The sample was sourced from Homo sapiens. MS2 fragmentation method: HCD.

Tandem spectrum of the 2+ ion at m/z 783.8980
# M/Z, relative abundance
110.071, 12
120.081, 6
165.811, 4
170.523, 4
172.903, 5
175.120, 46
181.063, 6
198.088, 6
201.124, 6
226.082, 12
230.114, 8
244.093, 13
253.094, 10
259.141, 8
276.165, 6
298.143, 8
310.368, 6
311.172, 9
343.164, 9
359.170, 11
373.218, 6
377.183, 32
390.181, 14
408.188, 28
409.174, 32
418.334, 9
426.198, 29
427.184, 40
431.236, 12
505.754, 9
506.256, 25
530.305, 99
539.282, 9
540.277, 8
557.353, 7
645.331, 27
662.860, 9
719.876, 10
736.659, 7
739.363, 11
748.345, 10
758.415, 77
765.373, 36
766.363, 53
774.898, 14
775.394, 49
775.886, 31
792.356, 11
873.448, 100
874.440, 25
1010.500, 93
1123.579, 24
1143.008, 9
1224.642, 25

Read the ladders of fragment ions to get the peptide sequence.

The precursor at m/z 783.8980, charge 2+, has a neutral mass of 1565.781 Da.

The y ions, taken from the C-terminus, build up from water plus a proton (19.018):
y1 175.120: +156.102 = R
y 431.236: +256.116 = maybe Q + Q
y 530.305: +99.069 = V
y 645.331: +115.026 = D
y 758.415: +113.084 = L/I
y 873.448: +115.033 = D
y 1010.500: +137.052 = H
y 1123.579: +113.079 = L/I
y 1224.642: +101.063 = T
Intact peptide (MH+) less the final y ion: 342.15 = an unassigned stretch

b series, reading in from the N-terminus, initial value a proton (1.007):
b2 244.093: +243.086 = possibly D + Q, or E + N, or G + W
b3 343.164: +99.071 = V

These steps get as far as [243.086]VTLHDLDV[256.116]R, leaving the gaps open. Leu and Ile weigh the same, so both are written L.

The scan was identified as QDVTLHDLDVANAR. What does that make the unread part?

243.086: QD, 243.086 by calculation
256.116: ANA, 256.117 by calculation
Calculated mass 1565.780 Da; observed 1565.781 Da.

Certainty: 0.99
Fragment ions: [(110.07, "Imm-H"), (175.12, "y1"), (201.12, "internal VT"), (226.08, "b2-H2O"), (244.09, "b2"), (253.09, "internal HD"), (343.16, "b3"), (426.20, "b4-H2O"), (427.18, "b4-NH3"), (431.24, "y4"), (505.75, "y9++"), (530.31, "y5"), (539.28, "b5-H2O"), (645.33, "y6"), (758.42, "y7"), (774.90, "p-H2O++"), (792.36, "b7-NH3"), (873.45, "y8"), (1010.50, "y9"), (1123.58, "y10"), (1224.64, "y11")]